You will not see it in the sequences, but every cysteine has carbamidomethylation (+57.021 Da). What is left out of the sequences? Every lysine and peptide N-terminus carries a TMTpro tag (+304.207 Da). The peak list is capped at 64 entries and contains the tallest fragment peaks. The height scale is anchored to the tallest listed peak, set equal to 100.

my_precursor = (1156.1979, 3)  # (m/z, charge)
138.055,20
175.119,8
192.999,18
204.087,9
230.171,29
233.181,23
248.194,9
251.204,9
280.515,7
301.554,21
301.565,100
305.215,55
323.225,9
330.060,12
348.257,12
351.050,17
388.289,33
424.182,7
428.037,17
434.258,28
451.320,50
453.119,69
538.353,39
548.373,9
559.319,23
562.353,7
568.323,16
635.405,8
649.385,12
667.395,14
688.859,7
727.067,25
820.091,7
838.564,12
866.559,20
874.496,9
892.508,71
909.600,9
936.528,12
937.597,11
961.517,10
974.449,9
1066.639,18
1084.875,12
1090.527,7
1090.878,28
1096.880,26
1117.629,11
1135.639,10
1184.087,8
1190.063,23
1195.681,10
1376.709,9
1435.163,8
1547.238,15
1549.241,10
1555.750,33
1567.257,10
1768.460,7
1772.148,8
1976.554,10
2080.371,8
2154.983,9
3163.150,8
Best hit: EKAEEEGGS[Phospho]EEEGSDRS[Phospho]PQESK - 95%
Modifications: phosphorylation on S9 and phosphorylation on S17 | Monoisotopic mass: 3465.5643 Da | Precursor error: +2.2 ppm | Matched intensity: 35% | Taxon: Mus musculus | Precursor neutral mass: 3465.572 Da
Marked peaks:
mz,ion
305.22,cleaved tag
434.26,b1
451.32,y1
538.35,y2
559.32,y7-98(2+)
649.39,y3-18
667.40,y3
688.86,y10-98(2+)
838.56,a2
866.56,b2
874.50,y5-18
892.51,y5
909.60,a3
937.60,b3
1066.64,b4
1117.63,y7-98
1195.68,b5
1376.71,y10-98

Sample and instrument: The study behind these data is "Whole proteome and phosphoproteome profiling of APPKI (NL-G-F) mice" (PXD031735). Sample organism: Mus musculus. Recorded for this sample: material: brain. Protein cleavage by trypsin. Spectra were acquired by HCD fragmentation; the instrument was Q Exactive HF.